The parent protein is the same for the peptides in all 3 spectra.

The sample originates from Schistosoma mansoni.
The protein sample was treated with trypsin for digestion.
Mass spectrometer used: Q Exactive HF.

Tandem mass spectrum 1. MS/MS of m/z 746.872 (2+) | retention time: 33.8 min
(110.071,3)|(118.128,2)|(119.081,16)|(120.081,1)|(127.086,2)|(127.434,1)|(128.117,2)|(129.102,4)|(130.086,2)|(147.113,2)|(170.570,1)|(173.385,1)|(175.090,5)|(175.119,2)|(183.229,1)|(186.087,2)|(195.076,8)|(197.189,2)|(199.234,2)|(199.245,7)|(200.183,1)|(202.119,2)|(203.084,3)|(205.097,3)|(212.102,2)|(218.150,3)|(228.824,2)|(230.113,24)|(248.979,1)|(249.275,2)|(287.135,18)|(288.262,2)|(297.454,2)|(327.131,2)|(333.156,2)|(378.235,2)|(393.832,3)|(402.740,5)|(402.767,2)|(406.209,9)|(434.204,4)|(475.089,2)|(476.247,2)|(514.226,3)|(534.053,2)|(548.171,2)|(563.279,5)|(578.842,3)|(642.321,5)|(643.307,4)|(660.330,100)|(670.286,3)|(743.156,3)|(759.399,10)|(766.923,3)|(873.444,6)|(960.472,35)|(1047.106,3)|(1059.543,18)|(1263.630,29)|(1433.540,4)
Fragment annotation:
| m/z | ion |
|---|---|
| 147.113 | y1 |
| 218.150 | y2 |
| 476.247 | y5 |
| 563.279 | y6 |
| 660.330 | y7 |
| 759.399 | y8 |
| 873.444 | y9 |
| 960.472 | y10 |
| 1059.543 | y11 |
| 1263.630 | y13 |
| 230.113 | b2 |
| 287.135 | b3 |
| 434.204 | b4 |
| 129.102 | y1-H2O |
| 130.086 | y1-NH3 |
| 642.321 | y7-H2O |
| 643.307 | y7-NH3 |
| 212.102 | b2-H2O |
| 202.119 | a2 |
| 406.209 | a4 |
| 186.087 | int. QG |
| 205.097 | int. GF |
| 333.156 | int. QGF |
| 514.226 | int. PSGSNA |
| 120.081 | immonium F |
Best match: TQGFVSNVPSGSNAK
Reliability: 0.99

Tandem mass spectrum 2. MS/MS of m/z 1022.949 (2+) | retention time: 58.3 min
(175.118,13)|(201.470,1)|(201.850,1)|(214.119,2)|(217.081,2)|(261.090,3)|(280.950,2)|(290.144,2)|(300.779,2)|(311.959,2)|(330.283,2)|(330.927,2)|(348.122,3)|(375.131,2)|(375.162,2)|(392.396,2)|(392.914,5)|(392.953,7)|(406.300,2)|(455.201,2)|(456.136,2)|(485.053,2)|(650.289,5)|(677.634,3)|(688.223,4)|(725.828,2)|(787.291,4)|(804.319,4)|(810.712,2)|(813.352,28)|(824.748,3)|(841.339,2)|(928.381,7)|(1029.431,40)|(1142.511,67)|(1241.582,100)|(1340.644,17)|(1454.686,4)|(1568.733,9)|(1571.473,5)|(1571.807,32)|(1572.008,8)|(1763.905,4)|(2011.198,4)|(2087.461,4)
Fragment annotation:
| m/z | ion |
|---|---|
| 175.118 | y1 |
| 290.144 | y2 |
| 650.289 | y5 |
| 813.352 | y6 |
| 928.381 | y7 |
| 1029.431 | y8 |
| 1142.511 | y9 |
| 1241.582 | y10 |
| 1340.644 | y11 |
| 1454.686 | y12 |
| 1568.733 | y13 |
| 217.081 | b2 |
| 348.122 | b3 |
| 804.319 | b7 |
| 688.223 | b6-NH3 |
| 787.291 | b7-NH3 |
| 214.119 | int. NV |
| 261.090 | int. ME |
| 375.131 | int. MEN |
Best match: TDMENNVVITDYTQMDR
Reliability: 0.99

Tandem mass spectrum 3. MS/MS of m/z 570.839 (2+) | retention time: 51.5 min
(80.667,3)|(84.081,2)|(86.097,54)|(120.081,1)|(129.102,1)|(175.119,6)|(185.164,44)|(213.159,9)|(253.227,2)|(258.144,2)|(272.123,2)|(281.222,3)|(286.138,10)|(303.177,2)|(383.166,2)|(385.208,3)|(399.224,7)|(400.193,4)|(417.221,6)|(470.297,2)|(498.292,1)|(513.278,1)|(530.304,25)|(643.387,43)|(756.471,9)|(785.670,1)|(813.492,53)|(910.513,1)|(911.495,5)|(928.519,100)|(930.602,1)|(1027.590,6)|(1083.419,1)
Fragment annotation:
| m/z | ion |
|---|---|
| 175.119 | y1 |
| 303.177 | y2 |
| 417.221 | y3 |
| 530.304 | y4 |
| 643.387 | y5 |
| 756.471 | y6 |
| 813.492 | y7 |
| 928.519 | y8 |
| 1027.590 | y9 |
| 213.159 | b2 |
| 385.208 | b4 |
| 498.292 | b5 |
| 400.193 | y3-NH3 |
| 513.278 | y4-NH3 |
| 910.513 | y8-H2O |
| 911.495 | y8-NH3 |
| 185.164 | a2 |
| 470.297 | a5 |
| 272.123 | int. VDG |
| 286.138 | int. DGL |
| 399.224 | int. DGLI |
| 86.097 | immonium L/I |
Best match: LVDGLILNQR
Reliability: 0.99

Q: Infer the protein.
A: T-complex protein 1 subunit delta (G4VHD9).

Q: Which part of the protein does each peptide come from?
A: TQGFVSNVPSGSNAK (2-16), LVDGLILNQR (221-230), TDMENNVVITDYTQMDR (257-273).

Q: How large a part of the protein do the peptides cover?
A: Covered: 42 of 538 residues = 8%.